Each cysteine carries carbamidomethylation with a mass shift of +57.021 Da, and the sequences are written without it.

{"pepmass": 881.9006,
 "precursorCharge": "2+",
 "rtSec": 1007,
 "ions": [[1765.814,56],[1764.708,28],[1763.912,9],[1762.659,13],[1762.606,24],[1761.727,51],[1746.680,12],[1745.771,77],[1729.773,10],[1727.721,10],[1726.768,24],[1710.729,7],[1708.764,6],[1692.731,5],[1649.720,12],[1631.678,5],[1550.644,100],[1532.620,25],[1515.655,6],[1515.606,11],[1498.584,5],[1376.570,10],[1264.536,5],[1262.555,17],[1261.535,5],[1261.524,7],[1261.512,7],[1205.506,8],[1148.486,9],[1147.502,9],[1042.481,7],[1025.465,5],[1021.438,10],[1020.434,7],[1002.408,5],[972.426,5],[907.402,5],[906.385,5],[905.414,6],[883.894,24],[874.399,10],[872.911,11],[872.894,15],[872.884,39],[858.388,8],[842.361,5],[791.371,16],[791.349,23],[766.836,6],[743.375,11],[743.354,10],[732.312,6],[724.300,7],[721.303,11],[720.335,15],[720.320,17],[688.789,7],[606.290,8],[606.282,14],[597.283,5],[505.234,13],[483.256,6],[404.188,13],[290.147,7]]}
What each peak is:
1550.644: y15
1532.620: y15-H2O
1262.555: y12
720.320: y6
791.371: y7
872.894: prec-H2O 2+
606.282: y5
404.188: y3
505.234: y4
1649.720: y16
743.375: b8
1376.570: y13
1148.486: y10
1205.506: y11
1020.434: y9
290.147: y2
688.789: y13 2+
732.312: y14 2+
483.256: b5-H2O
1002.408: y9-H2O
972.426: b10
906.385: y8
1631.678: y16-H2O
1025.465: b11-H2O
Peptide call: IVSSNGGQNN(deam)ANTTNDR
Conf.: 0.50
Other candidates: IVSSNGGQN(deam)NANTTNDR (0.45)
Observed mass: 1761.787 Da

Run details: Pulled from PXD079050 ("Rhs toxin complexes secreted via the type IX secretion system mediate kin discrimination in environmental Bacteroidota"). Biological source: Chryseobacterium nematophagum. The sample: material: culture supernatant (secreted proteins); time: overnight culture; extract: TCA precipitation. enzyme=trypsin. The instrument used was timsTOF HT.